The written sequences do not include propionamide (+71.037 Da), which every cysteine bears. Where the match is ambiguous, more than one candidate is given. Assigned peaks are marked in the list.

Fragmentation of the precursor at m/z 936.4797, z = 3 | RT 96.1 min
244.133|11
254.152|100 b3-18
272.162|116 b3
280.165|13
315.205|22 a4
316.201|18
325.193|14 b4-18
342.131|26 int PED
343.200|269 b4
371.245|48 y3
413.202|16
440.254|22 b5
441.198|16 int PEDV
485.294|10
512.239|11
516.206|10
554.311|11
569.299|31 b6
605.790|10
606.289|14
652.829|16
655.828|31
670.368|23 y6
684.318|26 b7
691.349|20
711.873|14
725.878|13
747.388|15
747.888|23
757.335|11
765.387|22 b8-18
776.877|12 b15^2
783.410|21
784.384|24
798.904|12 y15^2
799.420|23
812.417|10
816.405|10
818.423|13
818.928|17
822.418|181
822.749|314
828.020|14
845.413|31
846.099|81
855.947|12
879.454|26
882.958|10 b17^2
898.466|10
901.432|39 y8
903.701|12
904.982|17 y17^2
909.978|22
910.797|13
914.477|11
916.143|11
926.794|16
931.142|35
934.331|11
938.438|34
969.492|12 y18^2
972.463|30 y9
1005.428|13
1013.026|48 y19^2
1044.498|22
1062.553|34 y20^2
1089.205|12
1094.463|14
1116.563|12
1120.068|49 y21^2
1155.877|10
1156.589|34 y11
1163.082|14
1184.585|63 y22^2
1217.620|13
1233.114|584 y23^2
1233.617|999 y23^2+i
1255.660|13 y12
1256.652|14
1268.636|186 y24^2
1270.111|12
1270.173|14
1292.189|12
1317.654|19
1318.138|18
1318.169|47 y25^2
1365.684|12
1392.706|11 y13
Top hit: ATVAPEDVSEVIFGHVLAAGCGQNPVR (99%)
Elemental formula: C122H195N35O39S; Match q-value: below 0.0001; Organism: Homo sapiens; Precursor neutral mass: 2806.417 Da; Order taken from the database: A1-T2, V11-I12, F13-G14, G20-C21, G22-N24, P25-R27

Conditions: The analysed material came from Homo sapiens. Pathological Tau was isolated from post-mortem brains of people with different tauopathies (Alzheimer disease, familial AD, chronic traumatic encephalopathy, corticobasal degeneration, Pick's disease, progressive supranuclear palsy, dementia with Lewy bodies) and healthy controls to map disease-specific post-translational modifications. This subset holds data-dependent acquisition runs of sarkosyl-insoluble Tau fractions from Alzheimer disease and chronic traumatic encephalopathy cases. Experimental condition: material: cerebral cortex; clinical group: Alzheimer disease; extract: sarkosyl-insoluble fraction. Proteolytic enzyme: trypsin. Instrument | timsTOF Pro.